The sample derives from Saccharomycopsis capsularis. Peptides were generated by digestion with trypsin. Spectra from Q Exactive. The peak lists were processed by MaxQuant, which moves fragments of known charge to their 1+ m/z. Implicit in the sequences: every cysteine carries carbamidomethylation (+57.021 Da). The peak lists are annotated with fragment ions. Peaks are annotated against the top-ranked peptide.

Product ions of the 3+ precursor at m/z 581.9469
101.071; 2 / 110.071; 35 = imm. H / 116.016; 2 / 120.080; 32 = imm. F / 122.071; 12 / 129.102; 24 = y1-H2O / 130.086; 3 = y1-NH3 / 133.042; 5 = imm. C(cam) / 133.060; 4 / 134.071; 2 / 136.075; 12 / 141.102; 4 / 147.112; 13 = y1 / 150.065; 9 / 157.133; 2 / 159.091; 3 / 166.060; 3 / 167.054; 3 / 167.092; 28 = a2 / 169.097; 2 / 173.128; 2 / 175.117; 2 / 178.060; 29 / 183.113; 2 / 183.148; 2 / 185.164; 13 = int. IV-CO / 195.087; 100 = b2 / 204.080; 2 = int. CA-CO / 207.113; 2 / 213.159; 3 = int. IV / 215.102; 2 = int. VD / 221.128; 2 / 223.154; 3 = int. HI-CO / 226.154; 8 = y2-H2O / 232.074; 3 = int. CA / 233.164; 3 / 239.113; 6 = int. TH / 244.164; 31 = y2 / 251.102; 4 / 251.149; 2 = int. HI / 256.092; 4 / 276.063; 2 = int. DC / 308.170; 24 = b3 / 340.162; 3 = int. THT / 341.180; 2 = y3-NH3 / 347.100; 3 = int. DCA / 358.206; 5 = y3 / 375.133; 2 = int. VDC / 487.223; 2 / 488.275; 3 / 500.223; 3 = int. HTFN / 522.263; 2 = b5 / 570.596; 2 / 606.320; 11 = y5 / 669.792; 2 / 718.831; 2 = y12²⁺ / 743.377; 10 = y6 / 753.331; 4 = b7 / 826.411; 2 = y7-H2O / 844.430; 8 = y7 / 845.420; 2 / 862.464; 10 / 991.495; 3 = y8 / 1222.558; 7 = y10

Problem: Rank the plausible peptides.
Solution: GHIVDCAFTHTFNPK
Est. probability: 0.99

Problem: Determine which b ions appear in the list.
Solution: b2, b3, b5 and b7.

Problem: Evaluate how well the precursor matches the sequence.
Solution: The calculated m/z is 581.9472, so the error is -0.6 ppm.